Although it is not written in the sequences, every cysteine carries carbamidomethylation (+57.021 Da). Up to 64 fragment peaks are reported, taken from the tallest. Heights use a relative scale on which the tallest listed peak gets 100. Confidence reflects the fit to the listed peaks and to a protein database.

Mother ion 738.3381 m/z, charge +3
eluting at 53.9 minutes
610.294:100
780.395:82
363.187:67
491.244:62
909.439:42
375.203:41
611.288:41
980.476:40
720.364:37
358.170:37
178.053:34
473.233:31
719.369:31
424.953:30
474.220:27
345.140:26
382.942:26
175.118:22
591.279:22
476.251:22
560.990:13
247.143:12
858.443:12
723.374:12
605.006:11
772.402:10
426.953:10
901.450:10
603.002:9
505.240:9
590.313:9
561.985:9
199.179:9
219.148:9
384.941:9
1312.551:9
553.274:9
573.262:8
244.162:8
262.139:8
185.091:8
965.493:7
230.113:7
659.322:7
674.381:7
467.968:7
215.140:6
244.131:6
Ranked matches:
* DKLAACLEGN(deam)CAEGLGTNYR, 40%
Observed mass: 2211.992 Da
Peak assignments: {"175.118": "y1", "244.131": "b2", "553.274": "y4", "610.294": "y5", "659.322": "b6", "723.374": "y6", "772.402": "b7", "780.395": "y7", "901.450": "b8", "909.439": "y8", "980.476": "y9", "1312.551": "y12"}

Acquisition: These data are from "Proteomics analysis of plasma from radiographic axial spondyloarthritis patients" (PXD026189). This sample is of Homo sapiens origin. Conditions of this sample: material: depleted plasma; treatment: adalimumab; clinical group: axial spondyloarthritis, responder. Digestion was done with trypsin. Tandem mass spectra were obtained on Q Exactive HF.